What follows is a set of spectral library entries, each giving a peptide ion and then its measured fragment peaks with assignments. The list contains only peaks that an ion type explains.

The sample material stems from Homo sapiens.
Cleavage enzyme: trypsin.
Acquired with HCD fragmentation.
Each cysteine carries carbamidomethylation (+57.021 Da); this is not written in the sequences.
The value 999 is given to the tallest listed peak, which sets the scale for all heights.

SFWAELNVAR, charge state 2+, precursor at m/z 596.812
120.082|159 Imm-F
159.092|824 Imm-W
175.119|145 y1
207.113|640 a2
228.135|35 internal-LN
230.130|32 internal-WA-CO
235.108|123 b2
246.156|58 y2
258.123|50 internal-WA
345.224|33 y3
421.186|45 b3
459.269|122 y4
471.246|60 y8-NH3(2+)
572.352|315 y5
701.393|499 y6
772.432|999 y7
958.513|499 y8
ID confidence: very strong